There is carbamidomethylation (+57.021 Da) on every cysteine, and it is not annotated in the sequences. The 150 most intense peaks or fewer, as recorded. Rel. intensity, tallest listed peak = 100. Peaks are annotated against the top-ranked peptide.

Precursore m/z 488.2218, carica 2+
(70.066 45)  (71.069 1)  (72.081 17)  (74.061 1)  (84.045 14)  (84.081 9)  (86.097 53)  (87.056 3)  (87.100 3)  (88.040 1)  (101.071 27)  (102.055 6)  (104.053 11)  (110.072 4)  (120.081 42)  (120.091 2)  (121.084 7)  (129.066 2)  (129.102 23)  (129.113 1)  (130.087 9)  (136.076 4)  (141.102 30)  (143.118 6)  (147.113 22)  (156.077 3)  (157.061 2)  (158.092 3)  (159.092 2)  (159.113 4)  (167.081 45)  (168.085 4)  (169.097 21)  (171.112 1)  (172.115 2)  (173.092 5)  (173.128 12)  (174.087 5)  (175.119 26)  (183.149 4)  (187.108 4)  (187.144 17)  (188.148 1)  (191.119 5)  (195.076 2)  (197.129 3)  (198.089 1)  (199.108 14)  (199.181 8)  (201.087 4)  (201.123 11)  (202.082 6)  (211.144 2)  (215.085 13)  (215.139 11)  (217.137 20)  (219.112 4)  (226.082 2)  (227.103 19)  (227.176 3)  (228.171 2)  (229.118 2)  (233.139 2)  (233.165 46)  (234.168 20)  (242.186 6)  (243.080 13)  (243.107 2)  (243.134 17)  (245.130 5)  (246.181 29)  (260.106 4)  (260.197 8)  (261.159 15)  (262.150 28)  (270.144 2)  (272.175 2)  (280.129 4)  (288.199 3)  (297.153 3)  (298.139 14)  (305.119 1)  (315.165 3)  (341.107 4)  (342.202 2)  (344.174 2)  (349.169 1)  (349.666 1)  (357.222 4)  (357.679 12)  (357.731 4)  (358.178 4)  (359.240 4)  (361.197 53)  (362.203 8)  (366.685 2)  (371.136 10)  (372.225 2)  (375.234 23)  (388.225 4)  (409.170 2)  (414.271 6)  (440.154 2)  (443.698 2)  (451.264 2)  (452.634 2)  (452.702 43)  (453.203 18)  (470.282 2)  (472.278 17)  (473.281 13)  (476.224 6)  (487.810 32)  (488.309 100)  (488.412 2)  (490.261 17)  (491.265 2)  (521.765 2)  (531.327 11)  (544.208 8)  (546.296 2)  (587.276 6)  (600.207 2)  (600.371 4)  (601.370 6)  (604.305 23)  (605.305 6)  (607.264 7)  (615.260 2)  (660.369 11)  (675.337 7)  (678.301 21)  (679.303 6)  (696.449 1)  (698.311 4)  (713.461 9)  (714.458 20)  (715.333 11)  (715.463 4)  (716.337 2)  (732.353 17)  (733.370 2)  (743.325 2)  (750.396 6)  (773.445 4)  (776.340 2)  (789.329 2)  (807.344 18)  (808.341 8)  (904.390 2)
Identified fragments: 175.119 is y1 | 361.197 is y2 | 476.224 is y3 | 607.264 is y4 | 678.301 is y5 | 807.344 is y6 | 904.390 is y7 | 452.702 is y7^2 | 169.097 is b2 | 298.139 is b3 | 158.092 is y1-NH3 | 344.174 is y2-NH3 | 789.329 is y6-H2O | 443.698 is y7-H2O^2 | 280.129 is b3-H2O | 141.102 is a2 | 270.144 is a3 | 544.208 is internal PEAMD | 70.066 is imm. P | 84.045 is imm. E-H2O | 88.040 is imm. D | 102.055 is imm. E | 104.053 is imm. M | 129.113 is imm. R | 159.092 is imm. W | 71.069 is imm. P M+1 | 362.203 is y2 M+1 | 453.203 is y7^2 M+1 | 679.303 is y5 M+1 | 808.341 is y6 M+1
Rank 1: APEAMDWR (very high)
Modified residues: none
Monoisotopic mass: 974.4280 Da
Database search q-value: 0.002
Order taken from the database: none

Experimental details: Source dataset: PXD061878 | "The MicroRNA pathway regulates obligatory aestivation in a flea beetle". Organism: Psylliodes chrysocephalus. Conditions of this sample: material: whole body, adult females (pool of 4). Proteolytic enzyme: trypsin. Instrument: Q Exactive; fragmentation: HCD.